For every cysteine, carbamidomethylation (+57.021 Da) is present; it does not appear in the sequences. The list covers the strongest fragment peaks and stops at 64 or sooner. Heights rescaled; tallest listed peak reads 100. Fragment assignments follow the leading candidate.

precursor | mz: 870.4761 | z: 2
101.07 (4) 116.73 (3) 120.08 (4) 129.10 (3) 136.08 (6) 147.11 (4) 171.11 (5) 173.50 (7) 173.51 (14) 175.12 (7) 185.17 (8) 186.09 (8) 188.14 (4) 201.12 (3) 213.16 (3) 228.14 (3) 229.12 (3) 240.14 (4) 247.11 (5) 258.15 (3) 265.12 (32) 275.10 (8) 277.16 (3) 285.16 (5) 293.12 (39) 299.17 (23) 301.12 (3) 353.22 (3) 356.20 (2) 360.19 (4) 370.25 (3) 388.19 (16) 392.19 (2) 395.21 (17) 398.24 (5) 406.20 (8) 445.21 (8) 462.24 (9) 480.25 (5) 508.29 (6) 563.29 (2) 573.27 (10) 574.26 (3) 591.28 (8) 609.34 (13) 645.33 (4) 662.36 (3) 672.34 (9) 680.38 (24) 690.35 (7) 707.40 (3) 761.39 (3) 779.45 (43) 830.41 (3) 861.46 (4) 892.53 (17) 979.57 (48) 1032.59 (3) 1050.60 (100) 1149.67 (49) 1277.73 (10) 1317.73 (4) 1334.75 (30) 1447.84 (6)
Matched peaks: {"101.07": "imm Q", "136.08": "imm Y", "171.11": "LG internal", "175.12": "y1+", "185.17": "IV-CO internal", "186.09": "GQ internal", "201.12": "SI internal", "213.16": "IV internal", "228.14": "QV internal", "240.14": "VAS-H2O internal", "258.15": "VAS internal", "265.12": "a2+", "275.10": "b2-H2O+", "277.16": "YL internal", "285.16": "GQV internal", "293.12": "b2+", "299.17": "LGQ internal", "356.20": "GQVA internal", "388.19": "b3-H2O+", "395.21": "y3+", "398.24": "LGQV internal", "406.20": "b3+", "445.21": "b4-H2O+", "462.24": "YLGQ internal", "508.29": "y4+", "563.29": "a5+", "573.27": "b5-H2O+", "591.28": "b5+", "609.34": "y5+", "662.36": "a6+", "672.34": "b6-H2O+", "680.38": "y6+", "690.35": "b6+", "761.39": "b7+", "779.45": "y7+", "830.41": "b8-H2O+", "892.53": "y8+", "979.57": "y9+", "1032.59": "y10-H2O+", "1050.60": "y10+", "1149.67": "y11+", "1277.73": "y12+", "1317.73": "y13-NH3+", "1334.75": "y13+", "1447.84": "y14+"}
Rank 1: EYLGQVASIVATIGYR
Confidence: firm
Modifications: none | Precursor mass error: +7.0 ppm | Share of listed intensity explained: 89% | Cleavages seen: 13 of 15 | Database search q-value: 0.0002 | Source protein: Carbamoyl phosphate synthase arginine-specific large chain (CPA2, P03965) | Precursor neutral mass: 1738.938 Da | Order taken from the database: E1-Y2, G14-Y15

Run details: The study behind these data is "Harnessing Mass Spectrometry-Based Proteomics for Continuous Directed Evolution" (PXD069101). The material is from Saccharomyces cerevisiae. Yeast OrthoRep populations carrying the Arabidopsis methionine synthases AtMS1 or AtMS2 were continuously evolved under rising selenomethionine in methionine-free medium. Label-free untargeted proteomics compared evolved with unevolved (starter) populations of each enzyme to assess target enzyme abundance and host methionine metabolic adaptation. Sample details: method: nano C18 LC, Orbitrap Fusion DDA, label-free. Cleaved with trypsin. Precursor fragmentation: HCD.